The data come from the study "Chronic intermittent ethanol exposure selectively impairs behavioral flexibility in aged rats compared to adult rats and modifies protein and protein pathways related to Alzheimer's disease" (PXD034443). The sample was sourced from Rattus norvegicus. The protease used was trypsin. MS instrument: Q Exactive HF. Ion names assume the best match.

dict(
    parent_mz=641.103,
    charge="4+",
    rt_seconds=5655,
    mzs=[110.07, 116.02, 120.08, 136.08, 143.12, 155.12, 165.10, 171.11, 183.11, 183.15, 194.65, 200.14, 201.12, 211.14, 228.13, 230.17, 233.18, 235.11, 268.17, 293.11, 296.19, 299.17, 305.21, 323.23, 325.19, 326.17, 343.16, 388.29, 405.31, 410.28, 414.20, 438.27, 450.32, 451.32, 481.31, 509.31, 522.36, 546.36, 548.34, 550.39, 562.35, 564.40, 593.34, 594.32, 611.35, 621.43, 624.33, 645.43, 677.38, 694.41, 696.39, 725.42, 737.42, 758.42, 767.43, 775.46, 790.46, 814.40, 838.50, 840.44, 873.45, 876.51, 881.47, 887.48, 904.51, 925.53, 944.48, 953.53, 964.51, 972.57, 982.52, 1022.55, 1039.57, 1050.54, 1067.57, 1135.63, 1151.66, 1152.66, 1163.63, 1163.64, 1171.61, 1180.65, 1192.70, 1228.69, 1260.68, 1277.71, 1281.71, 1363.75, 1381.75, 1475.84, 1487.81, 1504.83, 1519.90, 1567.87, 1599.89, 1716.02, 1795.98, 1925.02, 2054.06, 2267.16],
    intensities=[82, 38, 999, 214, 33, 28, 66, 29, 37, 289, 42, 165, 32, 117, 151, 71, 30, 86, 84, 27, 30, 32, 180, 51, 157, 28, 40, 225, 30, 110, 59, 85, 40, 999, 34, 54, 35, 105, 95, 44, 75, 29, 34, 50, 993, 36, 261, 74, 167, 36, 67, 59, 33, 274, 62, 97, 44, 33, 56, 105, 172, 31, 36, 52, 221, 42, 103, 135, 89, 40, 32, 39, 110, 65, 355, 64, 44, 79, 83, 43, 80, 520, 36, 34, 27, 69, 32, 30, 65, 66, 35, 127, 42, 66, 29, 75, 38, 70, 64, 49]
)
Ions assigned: 451.32 (y1 +K(+304.21)); 611.35 (y2 +C(+57.02)); 758.42 (y3 +F); 873.45 (y4 +D); 944.48 (y5 +A); 1171.61 (y8 +GGL); 1381.75 (y10 +PI); 228.13 (b2 +NL); 343.16 (b3 +D); 775.46 (b4 +K(+304.21)); 904.51 (b5 +E); 1067.57 (b6 +Y); 1180.65 (b7 +L); 1277.71 (b8 +P); 1504.83 (b11 +IGG); 593.34 (y2-H2O); 594.32 (y2-NH3); 1363.75 (y10-H2O); 887.48 (b5-NH3); 1050.54 (b6-NH3); 1163.63 (b7-NH3); 1260.68 (b8-NH3); 1487.81 (b11-NH3); 200.14 (a2); 876.51 (a5); 1039.57 (a6); 1152.66 (a7); 143.12 (int(IG-CO)); 171.11 (int(IG)); 183.15 (int(LP-CO)); 211.14 (int(LP)); 268.17 (int(PIG)); 293.11 (int(EY)); 299.17 (int(GGLA)); 325.19 (int(PIGG)); 438.27 (int(PIGGL)); 509.31 (int(PIGGLA)); 548.34 (int(DK(+304.21))); 562.35 (int(K(+304.21)E)); 677.38 (int(DK(+304.21)E)); 725.42 (int(K(+304.21)EY)); 790.46 (int(LDK(+304.21)E)); 838.50 (int(K(+304.21)EYL)); 840.44 (int(DK(+304.21)EY)); 120.08 (immonium F); 136.08 (immonium Y); 305.21 (whole tag)
Candidate sequences:
1. NLDK(+304.21)EYLPIGGLADFC(+57.02)K(+304.21) [almost certain]
Modifications: a TMTpro tag on K4, carbamidomethylation on C16 and a TMTpro tag on K17
Chemical formula: C104[13C]14H187N23[15N]4O33S
Theoretical neutral mass: 2560.3856 Da
Bond coverage: 14 of 16
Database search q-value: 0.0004
Neutral mass: 2560.383 Da